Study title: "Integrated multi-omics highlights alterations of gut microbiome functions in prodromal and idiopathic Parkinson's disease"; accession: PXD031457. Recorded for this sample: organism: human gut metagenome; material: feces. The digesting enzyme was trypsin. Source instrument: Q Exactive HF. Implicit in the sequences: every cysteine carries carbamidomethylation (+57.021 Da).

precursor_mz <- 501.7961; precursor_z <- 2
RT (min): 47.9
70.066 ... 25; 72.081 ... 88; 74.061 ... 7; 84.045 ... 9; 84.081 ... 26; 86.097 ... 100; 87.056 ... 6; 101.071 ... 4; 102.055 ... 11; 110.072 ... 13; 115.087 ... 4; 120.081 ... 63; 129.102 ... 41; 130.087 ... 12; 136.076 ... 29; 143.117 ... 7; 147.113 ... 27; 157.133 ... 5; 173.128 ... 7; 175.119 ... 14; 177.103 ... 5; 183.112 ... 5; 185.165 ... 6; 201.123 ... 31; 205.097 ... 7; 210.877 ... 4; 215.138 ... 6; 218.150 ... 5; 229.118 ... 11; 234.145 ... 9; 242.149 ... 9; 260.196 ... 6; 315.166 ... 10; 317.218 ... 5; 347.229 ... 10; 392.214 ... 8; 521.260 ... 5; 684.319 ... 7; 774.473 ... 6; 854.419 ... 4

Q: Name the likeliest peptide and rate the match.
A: VENSLIISK 98%

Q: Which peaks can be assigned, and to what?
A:
imm. L/I 86.097
imm. V 72.081
y1-H2O 129.102
a2 201.123
y1 147.113
imm. K-NH3 84.081
y1-NH3 130.087
imm. E 102.055
b2 229.118
a3 315.166
y3 347.229
y2 234.145
imm. E-H2O 84.045
imm. N 87.056
y7 774.473

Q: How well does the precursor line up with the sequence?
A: From the calculated m/z, 501.7951, an error of +1.9 ppm follows.